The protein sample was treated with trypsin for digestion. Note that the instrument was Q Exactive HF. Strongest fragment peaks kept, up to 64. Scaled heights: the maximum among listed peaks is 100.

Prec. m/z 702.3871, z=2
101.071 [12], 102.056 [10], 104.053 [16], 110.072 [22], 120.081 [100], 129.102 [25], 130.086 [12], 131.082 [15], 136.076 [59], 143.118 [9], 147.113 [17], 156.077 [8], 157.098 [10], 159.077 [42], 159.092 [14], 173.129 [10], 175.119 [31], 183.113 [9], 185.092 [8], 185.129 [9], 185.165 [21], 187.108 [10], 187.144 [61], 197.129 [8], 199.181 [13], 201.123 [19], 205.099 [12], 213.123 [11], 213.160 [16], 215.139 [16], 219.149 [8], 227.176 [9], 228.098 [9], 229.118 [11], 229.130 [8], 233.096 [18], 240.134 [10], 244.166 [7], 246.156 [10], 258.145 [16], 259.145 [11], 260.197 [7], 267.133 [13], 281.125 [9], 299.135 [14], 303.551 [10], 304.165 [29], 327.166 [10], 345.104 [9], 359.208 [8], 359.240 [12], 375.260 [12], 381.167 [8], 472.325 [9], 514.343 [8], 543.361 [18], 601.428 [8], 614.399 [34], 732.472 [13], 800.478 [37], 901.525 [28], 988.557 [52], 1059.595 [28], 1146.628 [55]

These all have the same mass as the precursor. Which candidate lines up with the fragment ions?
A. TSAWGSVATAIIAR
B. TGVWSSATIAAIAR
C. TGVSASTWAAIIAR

Option C. In terms of matched b and y ions, the counts are 5 for A, 7 for B and 13 for C.

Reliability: 99%
Peak annotations:
m/z 175.119: y1
m/z 246.156: y2
m/z 359.240: y3
m/z 472.325: y4
m/z 543.361: y5
m/z 614.399: y6
m/z 800.478: y7
m/z 901.525: y8
m/z 988.557: y9
m/z 1059.595: y10
m/z 1146.628: y11
m/z 159.077: b2
m/z 258.145: b3
m/z 229.130: y2-NH3
m/z 240.134: b3-H2O
m/z 327.166: b4-H2O
m/z 131.082: a2
m/z 159.092: imm. W